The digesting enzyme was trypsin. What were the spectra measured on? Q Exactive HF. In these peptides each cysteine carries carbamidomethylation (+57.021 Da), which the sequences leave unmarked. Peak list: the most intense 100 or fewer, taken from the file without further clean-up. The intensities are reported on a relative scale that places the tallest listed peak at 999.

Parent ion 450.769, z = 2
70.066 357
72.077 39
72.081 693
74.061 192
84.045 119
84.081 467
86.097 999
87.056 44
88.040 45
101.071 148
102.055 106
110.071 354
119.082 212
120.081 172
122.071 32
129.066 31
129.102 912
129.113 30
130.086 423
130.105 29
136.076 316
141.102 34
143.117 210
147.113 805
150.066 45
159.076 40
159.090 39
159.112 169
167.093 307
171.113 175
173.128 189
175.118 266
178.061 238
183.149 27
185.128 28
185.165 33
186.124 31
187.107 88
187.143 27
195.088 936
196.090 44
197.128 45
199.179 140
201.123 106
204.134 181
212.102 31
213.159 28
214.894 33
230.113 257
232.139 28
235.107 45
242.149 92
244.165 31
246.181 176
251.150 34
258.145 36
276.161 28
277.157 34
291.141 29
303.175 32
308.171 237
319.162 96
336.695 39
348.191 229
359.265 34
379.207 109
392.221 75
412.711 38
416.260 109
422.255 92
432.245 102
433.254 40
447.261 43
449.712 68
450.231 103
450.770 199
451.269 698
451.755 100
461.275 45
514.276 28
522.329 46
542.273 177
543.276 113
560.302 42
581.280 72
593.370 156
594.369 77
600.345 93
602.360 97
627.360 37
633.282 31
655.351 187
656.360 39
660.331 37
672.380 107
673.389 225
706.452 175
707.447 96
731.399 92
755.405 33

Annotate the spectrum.
y1 +K = 147.113 | y2 +V = 246.181 | y3 +L = 359.265 | y4 +Y = 522.329 | y5 +A = 593.370 | y6 +I = 706.452 | y7^2 +H = 422.255 | b2 +GH = 195.088 | b3 +I = 308.171 | b4 +A = 379.207 | b5 +Y = 542.273 | b6 +L = 655.351 | y1-18 = 129.102 | y1-17 = 130.086 | a2 = 167.093 | a5 = 514.276 | a6 = 627.360 | p^2 = 450.770 | IA internal = 185.128 | LV-28 internal = 185.165 | LV internal = 213.159 | AY internal = 235.107 | HI internal = 251.150 | IAY internal = 348.191 | AYLV internal = 447.261 | IAYL internal = 461.275 | immonium V = 72.081 | immonium K-17 = 84.081 | immonium L/I = 86.097 | immonium H = 110.071 | immonium Y = 136.076 | y1-18 13C = 130.105 | b2 13C = 196.090 | b5 13C = 543.276 | y5 13C = 594.369 | b6 13C = 656.360

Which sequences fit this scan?
GHIAYLVK
Certainty: confident
Probably mixed in: TQLQLDGK, charge 2, m/z 451.75; its peaks: y2 = 204.134 | b2 = 230.113 | y3 = 319.162 | y4 = 432.245 | y5 = 560.302 | y6 = 673.389